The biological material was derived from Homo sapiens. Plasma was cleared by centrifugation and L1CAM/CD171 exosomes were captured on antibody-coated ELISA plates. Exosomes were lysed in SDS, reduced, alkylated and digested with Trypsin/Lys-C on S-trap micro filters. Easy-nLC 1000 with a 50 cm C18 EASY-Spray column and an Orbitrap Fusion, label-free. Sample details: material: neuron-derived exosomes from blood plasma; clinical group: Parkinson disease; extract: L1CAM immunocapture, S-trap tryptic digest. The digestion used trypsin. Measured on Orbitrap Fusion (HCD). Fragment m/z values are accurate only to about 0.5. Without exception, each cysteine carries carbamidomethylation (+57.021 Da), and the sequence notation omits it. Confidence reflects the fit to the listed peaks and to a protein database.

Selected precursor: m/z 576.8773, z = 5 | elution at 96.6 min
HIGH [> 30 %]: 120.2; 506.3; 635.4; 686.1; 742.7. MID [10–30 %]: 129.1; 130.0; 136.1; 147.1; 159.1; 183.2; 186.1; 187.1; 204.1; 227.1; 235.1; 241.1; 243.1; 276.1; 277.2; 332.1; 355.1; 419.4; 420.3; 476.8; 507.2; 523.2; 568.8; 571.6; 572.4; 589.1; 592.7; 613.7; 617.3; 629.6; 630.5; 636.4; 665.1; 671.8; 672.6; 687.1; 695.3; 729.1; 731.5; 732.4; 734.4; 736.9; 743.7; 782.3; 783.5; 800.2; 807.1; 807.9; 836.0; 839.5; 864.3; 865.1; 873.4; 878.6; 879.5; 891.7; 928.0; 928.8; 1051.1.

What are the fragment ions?
y(1) 147.1
y(2) 204.1
y(4) 332.1
y(5) 419.4
y(6) 506.3
y(7) 635.4
y(8) 782.3
b(2) 243.1
b(10)²⁺ 629.6
b(11)²⁺ 686.1
b(12)²⁺ 742.7
b(13)²⁺ 807.1
b(15)²⁺ 864.3
b(16)²⁺ 928.0
y(7)-H2O 617.3
y(2)-H2O or b(3)²⁺ 186.1
immonium F 120.2
immonium Y 136.1
y(6) M+1 507.2
y(7) M+1 636.4

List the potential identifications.
* LEKEIETYHNLLEGGQEDFESSGAGK	0.99

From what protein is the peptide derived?
Keratin, type I cytoskeletal 9 (KRT9, P35527), residues 447 to 472.

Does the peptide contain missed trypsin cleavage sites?
Total missed: 1 (after K3).